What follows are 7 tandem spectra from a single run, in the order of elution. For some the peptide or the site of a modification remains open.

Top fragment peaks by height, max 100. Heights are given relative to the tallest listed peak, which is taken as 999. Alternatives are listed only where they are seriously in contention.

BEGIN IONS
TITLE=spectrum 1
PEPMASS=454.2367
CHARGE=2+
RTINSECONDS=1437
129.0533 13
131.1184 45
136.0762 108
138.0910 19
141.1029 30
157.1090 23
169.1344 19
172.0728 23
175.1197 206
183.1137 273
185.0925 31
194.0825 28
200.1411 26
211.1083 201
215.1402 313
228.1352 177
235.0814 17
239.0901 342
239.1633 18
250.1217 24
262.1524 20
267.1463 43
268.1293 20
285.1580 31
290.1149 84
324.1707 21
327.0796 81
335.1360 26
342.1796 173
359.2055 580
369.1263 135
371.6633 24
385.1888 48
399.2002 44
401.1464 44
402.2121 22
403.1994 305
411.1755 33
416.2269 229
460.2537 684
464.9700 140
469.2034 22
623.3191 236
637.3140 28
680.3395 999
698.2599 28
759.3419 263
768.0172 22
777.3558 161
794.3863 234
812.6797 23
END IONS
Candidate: LNGYTPSR
Confidence: almost certain
Identified fragments: 136.0762 [Y immonium]; 157.1090 [y1-H2O]; 172.0728 [int. NG]; 175.1197 [y1]; 185.0925 [int. PS]; 200.1411 [a2]; 211.1083 [b2-NH3]; 228.1352 [b2]; 262.1524 [y2]; 267.1463 [b3-H2O]; 268.1293 [b3-NH3]; 285.1580 [b3]; 335.1360 [int. NGY]; 342.1796 [y3-NH3]; 359.2055 [y3]; 460.2537 [y4]; 623.3191 [y5]; 680.3395 [y6]; 777.3558 [y7-NH3]; 794.3863 [y7]

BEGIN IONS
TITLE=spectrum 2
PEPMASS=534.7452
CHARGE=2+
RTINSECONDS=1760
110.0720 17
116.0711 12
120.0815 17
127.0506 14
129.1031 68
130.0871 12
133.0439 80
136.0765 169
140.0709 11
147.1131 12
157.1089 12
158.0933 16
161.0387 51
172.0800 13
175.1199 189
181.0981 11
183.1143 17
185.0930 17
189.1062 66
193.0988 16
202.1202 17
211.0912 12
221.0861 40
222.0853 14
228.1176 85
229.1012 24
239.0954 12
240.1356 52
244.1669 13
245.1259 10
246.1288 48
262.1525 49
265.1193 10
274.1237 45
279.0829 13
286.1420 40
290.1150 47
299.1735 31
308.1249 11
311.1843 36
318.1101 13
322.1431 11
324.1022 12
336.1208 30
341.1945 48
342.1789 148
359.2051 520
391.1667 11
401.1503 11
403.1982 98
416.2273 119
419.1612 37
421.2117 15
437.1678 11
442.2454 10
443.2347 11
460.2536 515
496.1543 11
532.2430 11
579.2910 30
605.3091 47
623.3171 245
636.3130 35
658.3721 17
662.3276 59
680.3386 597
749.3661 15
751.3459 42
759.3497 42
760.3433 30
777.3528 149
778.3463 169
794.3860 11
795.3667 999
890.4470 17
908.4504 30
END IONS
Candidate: C(cam)LN(deam)GYTPSR
Confidence: almost certain
Identified fragments: 133.0439 [a1]; 136.0765 [Y immonium]; 157.1089 [y1-H2O]; 158.0933 [y1-NH3]; 175.1199 [y1]; 185.0930 [int. PS]; 245.1259 [y2-NH3]; 246.1288 [a2]; 262.1525 [y2]; 265.1193 [int. YT]; 274.1237 [b2]; 286.1420 [int. LN(deam)G]; 322.1431 [int. GYT]; 336.1208 [int. N(deam)GY]; 341.1945 [y3-H2O]; 342.1789 [y3-NH3]; 359.2051 [y3]; 437.1678 [int. N(deam)GYT]; 442.2454 [y4-H2O]; 460.2536 [y4]; 605.3091 [y5-H2O]; 623.3171 [y5]; 662.3276 [y6-H2O]; 680.3386 [y6]; 777.3528 [y7-H2O]; 778.3463 [y7-NH3]; 795.3667 [y7]; 890.4470 [y8-H2O]; 908.4504 [y8]

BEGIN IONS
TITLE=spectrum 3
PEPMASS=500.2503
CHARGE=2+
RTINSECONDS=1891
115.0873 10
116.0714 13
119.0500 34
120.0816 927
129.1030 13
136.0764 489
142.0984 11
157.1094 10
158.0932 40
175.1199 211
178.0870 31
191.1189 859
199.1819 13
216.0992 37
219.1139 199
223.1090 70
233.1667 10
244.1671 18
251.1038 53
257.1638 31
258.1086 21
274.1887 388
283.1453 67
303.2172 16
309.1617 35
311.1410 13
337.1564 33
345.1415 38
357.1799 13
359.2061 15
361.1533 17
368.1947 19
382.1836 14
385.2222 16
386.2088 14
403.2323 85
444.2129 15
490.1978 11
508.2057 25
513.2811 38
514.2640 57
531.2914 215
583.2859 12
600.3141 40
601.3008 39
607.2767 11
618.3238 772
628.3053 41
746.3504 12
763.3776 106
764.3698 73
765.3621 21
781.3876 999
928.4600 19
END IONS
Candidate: AFYSQEVR
Confidence: almost certain
Identified fragments: 120.0816 [F immonium]; 136.0764 [Y immonium]; 157.1094 [y1-H2O]; 158.0932 [y1-NH3]; 175.1199 [y1]; 191.1189 [a2]; 216.0992 [int. SQ]; 219.1139 [b2]; 223.1090 [int. YS-CO]; 251.1038 [int. YS]; 257.1638 [y2-NH3]; 258.1086 [int. QE]; 274.1887 [y2]; 283.1453 [int. FY-CO]; 311.1410 [int. FY]; 345.1415 [int. SQE]; 357.1799 [int. QEV]; 385.2222 [y3-H2O]; 386.2088 [y3-NH3]; 403.2323 [y3]; 444.2129 [int. SQEV]; 508.2057 [int. YSQE]; 513.2811 [y4-H2O]; 514.2640 [y4-NH3]; 531.2914 [y4]; 600.3141 [y5-H2O]; 601.3008 [y5-NH3]; 618.3238 [y5]; 763.3776 [y6-H2O]; 781.3876 [y6]; 928.4600 [y7]

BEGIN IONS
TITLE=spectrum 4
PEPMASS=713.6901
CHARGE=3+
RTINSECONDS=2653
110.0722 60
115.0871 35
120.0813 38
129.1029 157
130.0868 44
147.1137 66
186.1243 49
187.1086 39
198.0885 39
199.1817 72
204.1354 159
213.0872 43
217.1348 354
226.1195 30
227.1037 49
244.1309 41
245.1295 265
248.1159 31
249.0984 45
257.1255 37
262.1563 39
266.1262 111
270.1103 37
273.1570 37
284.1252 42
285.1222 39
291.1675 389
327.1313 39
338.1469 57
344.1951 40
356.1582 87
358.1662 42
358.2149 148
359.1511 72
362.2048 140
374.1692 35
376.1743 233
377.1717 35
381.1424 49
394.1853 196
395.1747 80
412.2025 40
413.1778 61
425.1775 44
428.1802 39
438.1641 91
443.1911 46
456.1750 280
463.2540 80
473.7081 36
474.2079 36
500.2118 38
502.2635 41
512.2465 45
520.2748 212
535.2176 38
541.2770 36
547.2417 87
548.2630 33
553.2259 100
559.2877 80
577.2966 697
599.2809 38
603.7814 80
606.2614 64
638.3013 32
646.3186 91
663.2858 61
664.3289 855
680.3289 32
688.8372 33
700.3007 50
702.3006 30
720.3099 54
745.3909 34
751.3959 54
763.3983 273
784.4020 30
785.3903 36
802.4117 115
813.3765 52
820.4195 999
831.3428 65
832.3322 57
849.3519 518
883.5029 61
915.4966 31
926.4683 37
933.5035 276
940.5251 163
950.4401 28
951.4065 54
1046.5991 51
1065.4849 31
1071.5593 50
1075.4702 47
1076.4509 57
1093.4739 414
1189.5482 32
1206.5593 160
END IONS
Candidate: HQQPN(deam)GGEPFLIGVSGGTASGK
Confidence: almost certain
Identified fragments: 110.0722 [H immonium]; 120.0813 [F immonium]; 129.1029 [y1-H2O]; 130.0868 [y1-NH3]; 147.1137 [y1]; 186.1243 [y2-H2O]; 187.1086 [y2-NH3]; 204.1354 [y2]; 213.0872 [int. PN(deam)]; 217.1348 [int. PF-CO]; 226.1195 [int. QP]; 227.1037 [int. EP]; 244.1309 [int. GVS]; 245.1295 [int. PF]; 248.1159 [b2-H2O]; 249.0984 [b2-NH3]; 257.1255 [int. QQ]; 266.1262 [b2]; 270.1103 [int. PN(deam)G]; 273.1570 [y3-H2O]; 284.1252 [int. GEP]; 291.1675 [y3]; 327.1313 [int. PN(deam)GG]; 344.1951 [y4-H2O]; 358.2149 [int. PFL]; 362.2048 [y4]; 376.1743 [b3-H2O]; 394.1853 [b3]; 425.1775 [b8^2]; 456.1750 [int. PN(deam)GGE]; 463.2540 [y5]; 473.7081 [b9^2]; 474.2079 [b4-NH3]; 502.2635 [y6-H2O]; 520.2748 [y6]; 547.2417 [b10^2]; 553.2259 [int. PN(deam)GGEP]; 559.2877 [y7-H2O]; 577.2966 [y7]; 603.7814 [b11^2]; 606.2614 [b5]; 646.3186 [y8-H2O]; 663.2858 [b6]; 664.3289 [y8]; 680.3289 [b13-NH3^2]; 688.8372 [b13^2]; 702.3006 [b7-H2O]; 720.3099 [b7]; 745.3909 [y9-H2O]; 763.3983 [y9]; 802.4117 [y10-H2O]; 820.4195 [y10]; 831.3428 [b8-H2O]; 832.3322 [b8-NH3]; 849.3519 [b8]; 915.4966 [y11-H2O]; 933.5035 [y11]; 1065.4849 [a10]; 1075.4702 [b10-H2O]; 1076.4509 [b10-NH3]; 1093.4739 [b10]; 1206.5593 [b11]

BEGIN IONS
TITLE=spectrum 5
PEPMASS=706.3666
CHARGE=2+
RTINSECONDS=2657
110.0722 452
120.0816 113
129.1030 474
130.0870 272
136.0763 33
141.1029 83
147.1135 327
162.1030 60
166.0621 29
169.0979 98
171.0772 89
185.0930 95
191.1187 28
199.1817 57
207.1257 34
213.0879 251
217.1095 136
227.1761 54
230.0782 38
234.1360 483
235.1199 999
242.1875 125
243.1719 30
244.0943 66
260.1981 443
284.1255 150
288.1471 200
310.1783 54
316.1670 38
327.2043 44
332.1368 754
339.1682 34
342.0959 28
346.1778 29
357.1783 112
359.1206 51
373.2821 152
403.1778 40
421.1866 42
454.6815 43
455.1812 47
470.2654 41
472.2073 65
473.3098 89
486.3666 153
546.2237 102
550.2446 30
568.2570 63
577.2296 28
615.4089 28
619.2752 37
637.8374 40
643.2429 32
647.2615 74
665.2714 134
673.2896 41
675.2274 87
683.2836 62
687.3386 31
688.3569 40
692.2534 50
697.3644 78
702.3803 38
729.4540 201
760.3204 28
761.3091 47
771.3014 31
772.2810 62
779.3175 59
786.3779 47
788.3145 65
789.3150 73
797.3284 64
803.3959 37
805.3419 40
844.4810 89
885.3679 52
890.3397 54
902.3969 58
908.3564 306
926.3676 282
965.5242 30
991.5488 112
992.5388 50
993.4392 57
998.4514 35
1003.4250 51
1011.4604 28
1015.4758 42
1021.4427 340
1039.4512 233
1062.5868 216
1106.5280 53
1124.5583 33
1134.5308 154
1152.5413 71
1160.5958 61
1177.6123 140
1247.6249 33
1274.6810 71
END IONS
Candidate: HPDAFDNELILK
Confidence: almost certain
Identified fragments: 110.0722 [H immonium]; 120.0816 [F immonium]; 129.1030 [y1-H2O]; 130.0870 [y1-NH3]; 147.1135 [y1]; 185.0930 [int. PD-CO]; 199.1817 [int. LI-CO]; 207.1257 [a2]; 213.0879 [int. PD]; 217.1095 [b2-H2O]; 227.1761 [int. LI]; 230.0782 [int. DN]; 235.1199 [b2]; 242.1875 [y2-H2O]; 243.1719 [y2-NH3]; 244.0943 [int. NE]; 260.1981 [y2]; 284.1255 [int. PDA]; 332.1368 [b3-H2O]; 339.1682 [int. NEL-H2O]; 357.1783 [int. NEL]; 359.1206 [int. DNE]; 373.2821 [y3]; 403.1778 [b4-H2O]; 421.1866 [b4]; 454.6815 [b8-H2O^2]; 455.1812 [b8-H2O^2 M+1]; 470.2654 [int. NELI]; 472.2073 [int. DNEL]; 486.3666 [y4]; 546.2237 [int. PDAFD]; 550.2446 [b5-H2O]; 568.2570 [b5]; 615.4089 [y5]; 637.8374 [y11^2]; 665.2714 [b6-H2O]; 683.2836 [b6]; 697.3644 [prec-H2O^2]; 729.4540 [y6]; 779.3175 [b7-H2O]; 797.3284 [b7]; 844.4810 [y7]; 908.3564 [b8-H2O]; 926.3676 [b8]; 991.5488 [y8]; 1011.4604 [a9]; 1021.4427 [b9-H2O]; 1039.4512 [b9]; 1062.5868 [y9]; 1134.5308 [b10-H2O]; 1152.5413 [b10]; 1160.5958 [y10-NH3]; 1177.6123 [y10]

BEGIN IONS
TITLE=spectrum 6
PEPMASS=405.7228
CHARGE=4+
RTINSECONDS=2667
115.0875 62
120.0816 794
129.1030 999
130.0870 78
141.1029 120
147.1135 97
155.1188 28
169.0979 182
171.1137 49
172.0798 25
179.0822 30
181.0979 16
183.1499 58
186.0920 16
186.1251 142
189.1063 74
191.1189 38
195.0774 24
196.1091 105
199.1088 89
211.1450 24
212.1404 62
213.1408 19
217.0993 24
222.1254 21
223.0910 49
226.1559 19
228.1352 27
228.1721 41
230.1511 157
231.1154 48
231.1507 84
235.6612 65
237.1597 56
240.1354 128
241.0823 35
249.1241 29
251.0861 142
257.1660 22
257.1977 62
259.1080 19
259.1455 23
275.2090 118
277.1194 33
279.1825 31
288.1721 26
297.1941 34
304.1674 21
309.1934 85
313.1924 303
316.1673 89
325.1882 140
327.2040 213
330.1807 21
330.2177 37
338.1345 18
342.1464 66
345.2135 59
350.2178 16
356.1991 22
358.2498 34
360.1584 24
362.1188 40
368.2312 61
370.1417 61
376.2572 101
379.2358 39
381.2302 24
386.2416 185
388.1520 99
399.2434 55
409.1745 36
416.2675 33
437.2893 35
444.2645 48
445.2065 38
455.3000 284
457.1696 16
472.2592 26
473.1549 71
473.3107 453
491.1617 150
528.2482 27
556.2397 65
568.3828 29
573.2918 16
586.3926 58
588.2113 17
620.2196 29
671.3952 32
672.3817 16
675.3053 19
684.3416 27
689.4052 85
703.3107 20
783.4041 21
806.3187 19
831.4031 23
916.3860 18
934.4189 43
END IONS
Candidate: (ac)-PLFREVFDTPTKK
Confidence: about even
Close rivals: LGYSEEQVQLVLNK - less likely
Identified fragments for the first candidate: 120.0816 [F immonium]; 129.1030 [y1-H2O]; 130.0870 [y1-NH3]; 147.1135 [y1]; 237.1597 [y4^2]; 257.1977 [y2-H2O]; 275.2090 [y2]; 309.1934 [int. PTK-H2O]; 327.2040 [int. PTK]; 358.2498 [y3-H2O]; 376.2572 [y3]; 455.3000 [y4-H2O]; 473.3107 [y4]

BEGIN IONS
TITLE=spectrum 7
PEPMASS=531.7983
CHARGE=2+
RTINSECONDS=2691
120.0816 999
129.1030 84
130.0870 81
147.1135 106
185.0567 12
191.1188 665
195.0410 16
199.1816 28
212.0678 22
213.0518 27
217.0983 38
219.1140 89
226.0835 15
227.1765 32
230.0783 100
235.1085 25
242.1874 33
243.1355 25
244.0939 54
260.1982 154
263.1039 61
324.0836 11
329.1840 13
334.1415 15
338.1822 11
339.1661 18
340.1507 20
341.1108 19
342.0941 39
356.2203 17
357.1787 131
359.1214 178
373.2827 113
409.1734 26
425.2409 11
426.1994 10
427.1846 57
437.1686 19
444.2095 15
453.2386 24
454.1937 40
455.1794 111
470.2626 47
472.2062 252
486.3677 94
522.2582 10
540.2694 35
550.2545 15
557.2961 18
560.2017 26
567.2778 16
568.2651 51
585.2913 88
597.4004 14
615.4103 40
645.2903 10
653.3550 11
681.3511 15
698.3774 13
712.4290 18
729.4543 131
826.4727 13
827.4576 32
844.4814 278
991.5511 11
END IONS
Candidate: AFDNELILK
Confidence: almost certain
Identified fragments: 120.0816 [F immonium]; 129.1030 [y1-H2O]; 130.0870 [y1-NH3]; 147.1135 [y1]; 191.1188 [a2]; 199.1816 [int. LI-CO]; 219.1140 [b2]; 226.0835 [int. NE-H2O]; 227.1765 [int. LI]; 230.0783 [int. DN]; 235.1085 [int. FD-CO]; 242.1874 [y2-H2O]; 243.1355 [int. EL]; 244.0939 [int. NE]; 260.1982 [y2]; 263.1039 [int. FD]; 334.1415 [b3]; 339.1661 [int. NEL-H2O]; 341.1108 [int. DNE-H2O]; 356.2203 [int. ELI]; 357.1787 [int. NEL]; 359.1214 [int. DNE]; 373.2827 [y3]; 470.2626 [int. NELI]; 472.2062 [int. DNEL]; 486.3677 [y4]; 560.2017 [b5-NH3]; 597.4004 [y5-H2O]; 615.4103 [y5]; 712.4290 [y6-NH3]; 729.4543 [y6]; 826.4727 [y7-H2O]; 827.4576 [y7-NH3]; 844.4814 [y7]; 991.5511 [y8]

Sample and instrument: Sample: Homo sapiens. Precursor fragmentation: HCD.